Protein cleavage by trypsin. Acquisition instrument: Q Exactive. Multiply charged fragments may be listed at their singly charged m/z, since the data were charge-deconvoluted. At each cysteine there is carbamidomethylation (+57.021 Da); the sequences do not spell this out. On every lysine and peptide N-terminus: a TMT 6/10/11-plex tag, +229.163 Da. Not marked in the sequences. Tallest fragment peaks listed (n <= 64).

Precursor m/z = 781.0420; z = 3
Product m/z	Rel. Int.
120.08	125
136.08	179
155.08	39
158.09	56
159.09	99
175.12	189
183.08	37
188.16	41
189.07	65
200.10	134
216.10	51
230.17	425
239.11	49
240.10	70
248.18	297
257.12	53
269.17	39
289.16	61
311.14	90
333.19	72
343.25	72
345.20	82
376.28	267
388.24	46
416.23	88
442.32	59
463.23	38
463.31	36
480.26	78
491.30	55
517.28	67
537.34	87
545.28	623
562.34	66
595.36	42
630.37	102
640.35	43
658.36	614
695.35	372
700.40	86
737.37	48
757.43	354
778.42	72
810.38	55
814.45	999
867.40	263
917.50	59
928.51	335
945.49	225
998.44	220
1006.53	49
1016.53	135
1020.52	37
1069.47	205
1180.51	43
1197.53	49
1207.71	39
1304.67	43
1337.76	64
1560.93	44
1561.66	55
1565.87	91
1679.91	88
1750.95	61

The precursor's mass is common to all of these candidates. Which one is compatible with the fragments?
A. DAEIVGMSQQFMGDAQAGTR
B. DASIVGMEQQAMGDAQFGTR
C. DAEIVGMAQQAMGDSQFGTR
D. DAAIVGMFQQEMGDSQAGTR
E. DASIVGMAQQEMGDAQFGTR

Answer: C (DAEIVGMAQQAMGDSQFGTR). Matching b and y ions: 9 for A, 5 for B, 17 for C, 4 for D and 5 for E.

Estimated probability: 99%
Peak labels: 120.08 (imm F), 158.09 (y1-NH3), 175.12 (y1), 189.07 (internal GM), 200.10 (internal AQ), 216.10 (internal SQ), 230.17 (cleaved tag), 257.12 (internal QQ), 333.19 (y3), 345.20 (b1), 388.24 (a2), 416.23 (b2), 463.23 (y4-NH3), 480.26 (y4), 517.28 (a3), 545.28 (b3), 630.37 (a4), 640.35 (b4-H2O), 658.36 (b4), 695.35 (y6), 757.43 (b5), 810.38 (y7), 814.45 (b6), 867.40 (y8), 917.50 (a7), 945.49 (b7), 998.44 (y9), 1016.53 (b8), 1069.47 (y10), 1180.51 (y11-NH3), 1197.53 (y11)